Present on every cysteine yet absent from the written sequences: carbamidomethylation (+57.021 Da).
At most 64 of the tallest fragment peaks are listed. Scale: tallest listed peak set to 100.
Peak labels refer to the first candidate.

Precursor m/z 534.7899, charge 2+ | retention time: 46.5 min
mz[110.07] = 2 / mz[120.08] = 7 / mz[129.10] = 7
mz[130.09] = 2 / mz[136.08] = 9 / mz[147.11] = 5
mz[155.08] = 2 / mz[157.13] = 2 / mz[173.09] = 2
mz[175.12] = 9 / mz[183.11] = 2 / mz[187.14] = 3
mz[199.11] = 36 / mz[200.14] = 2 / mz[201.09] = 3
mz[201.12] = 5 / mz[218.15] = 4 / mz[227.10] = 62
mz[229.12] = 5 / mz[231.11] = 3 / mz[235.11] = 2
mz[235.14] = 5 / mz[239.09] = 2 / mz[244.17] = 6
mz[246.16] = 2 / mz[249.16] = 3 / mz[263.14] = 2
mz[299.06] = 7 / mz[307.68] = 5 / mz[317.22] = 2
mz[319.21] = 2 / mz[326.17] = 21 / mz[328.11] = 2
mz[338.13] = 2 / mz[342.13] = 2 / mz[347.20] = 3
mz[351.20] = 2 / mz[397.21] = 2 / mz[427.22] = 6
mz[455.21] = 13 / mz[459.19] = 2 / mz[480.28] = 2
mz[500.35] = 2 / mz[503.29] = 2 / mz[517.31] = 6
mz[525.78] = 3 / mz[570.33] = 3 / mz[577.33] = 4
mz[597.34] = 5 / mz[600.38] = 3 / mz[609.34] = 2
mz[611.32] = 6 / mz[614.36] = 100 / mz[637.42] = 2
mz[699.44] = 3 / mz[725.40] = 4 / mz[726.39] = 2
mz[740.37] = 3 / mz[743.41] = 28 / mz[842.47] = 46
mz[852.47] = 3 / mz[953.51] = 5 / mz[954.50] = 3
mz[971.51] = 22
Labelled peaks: {"y1+ +R": 175.12, "y2+ +A": 246.16, "y3+ +T": 347.20, "y5+ +GL": 517.31, "y6+ +P": 614.36, "y6++": 307.68, "y7+ +E": 743.41, "y8+ +V": 842.47, "y9+ +E": 971.51, "b2+ +PE": 227.10, "b3+ +V": 326.17, "b4+ +E": 455.21, "y6-NH3+": 597.34, "y7-H2O+": 725.40, "y9-H2O+": 953.51, "a2+": 199.11, "a4+": 427.22, "precursor-H2O++": 525.78, "internal PG": 155.08, "internal TA": 173.09, "internal EV-CO": 201.12, "internal EV": 229.12, "internal EPGL": 397.21}
Best hit: PEVEPGLTAR
How sure: 99%
Elemental formula: C46H77N13O16 | Calculated mass: 1067.5611 Da | Matched intensity: 75% | Species: Homo sapiens

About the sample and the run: Species: Homo sapiens. The fragmentation method was HCD.